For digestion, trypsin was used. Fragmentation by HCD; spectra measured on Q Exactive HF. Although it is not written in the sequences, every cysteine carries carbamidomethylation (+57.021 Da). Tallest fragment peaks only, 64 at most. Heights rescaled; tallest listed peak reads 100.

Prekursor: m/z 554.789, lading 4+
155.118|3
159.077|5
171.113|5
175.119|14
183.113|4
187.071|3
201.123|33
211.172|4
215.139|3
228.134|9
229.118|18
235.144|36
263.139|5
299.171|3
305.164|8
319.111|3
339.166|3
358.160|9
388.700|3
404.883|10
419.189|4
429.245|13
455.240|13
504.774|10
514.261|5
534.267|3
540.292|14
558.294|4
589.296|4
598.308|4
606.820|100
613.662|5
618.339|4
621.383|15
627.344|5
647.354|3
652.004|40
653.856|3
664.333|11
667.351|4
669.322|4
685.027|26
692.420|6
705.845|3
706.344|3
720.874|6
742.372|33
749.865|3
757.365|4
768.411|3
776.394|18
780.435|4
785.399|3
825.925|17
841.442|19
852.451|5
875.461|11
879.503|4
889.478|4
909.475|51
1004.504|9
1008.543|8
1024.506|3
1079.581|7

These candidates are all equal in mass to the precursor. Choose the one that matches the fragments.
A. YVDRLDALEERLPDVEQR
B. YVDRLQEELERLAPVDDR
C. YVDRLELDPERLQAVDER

The answer is C. Matched b and y ions stand at 8 for A, 8 for B and 19 for C.

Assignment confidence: 99%
Fragment assignments: y1 (175.119), y3 (419.189), y5 (589.296), y9^2 (558.294), y10^2 (606.820), y10^3 (404.883), y11^2 (664.333), y12^2 (720.874), y13^2 (785.399), y15^3 (613.662), y16^3 (652.004), y17^3 (685.027), b2 (263.139), b4 (534.267), b5 (647.354), b6 (776.394), b6^2 (388.700), b7 (889.478), b8 (1004.504), y10-NH3^2 (598.308), a2 (235.144), internal-AV (171.113), internal-LD-CO (201.123), internal-LD (229.118), internal-QAV (299.171), internal-ELD (358.160), internal-DRLE (514.261)